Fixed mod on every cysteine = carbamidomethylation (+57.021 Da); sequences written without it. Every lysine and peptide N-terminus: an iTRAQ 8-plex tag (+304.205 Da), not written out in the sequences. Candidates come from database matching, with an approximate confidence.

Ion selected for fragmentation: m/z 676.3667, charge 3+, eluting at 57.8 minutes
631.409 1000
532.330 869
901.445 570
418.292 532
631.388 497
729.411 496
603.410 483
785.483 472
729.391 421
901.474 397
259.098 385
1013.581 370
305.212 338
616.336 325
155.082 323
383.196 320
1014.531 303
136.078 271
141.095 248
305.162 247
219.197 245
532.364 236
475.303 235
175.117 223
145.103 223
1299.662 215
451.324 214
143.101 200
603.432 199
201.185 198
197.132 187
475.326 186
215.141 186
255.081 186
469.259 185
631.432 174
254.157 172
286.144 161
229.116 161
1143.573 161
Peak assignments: 175.117 = y1+ +R; 469.259 = y3+ +FF; 616.336 = y4+ +F; 729.411 = y5+ +I; 901.445 = y7+ +GD; 1014.531 = y8+ +I; 1143.573 = y9+ +E; 1299.662 = y11+ +GV; 418.292 = b1+ +I; 475.326 = b2+ +G; 532.330 = b3+ +G; 631.409 = b4+ +V; 785.483 = b6+ +PG; 1013.581 = b8+ +VE; 305.162 = y2-NH3+; 603.410 = a4+; 155.082 = int PG; 229.116 = int VE; 305.212 = intact tag
Hits:
* IGGVPGVEIGDIFFFR, 0.99
Modifications: only the fixed ones; Monoisotopic mass: 2026.1195 Da; Explained intensity: 58%; Bonds covered: 13 of 15; Measured neutral mass: 2026.078 Da; Stretches of unproven order: G10-D11

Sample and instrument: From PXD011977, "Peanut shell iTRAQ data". The biological source of the sample is Arachis hypogaea. The protein sample was treated with trypsin for digestion. Instrument: TripleTOF 5600.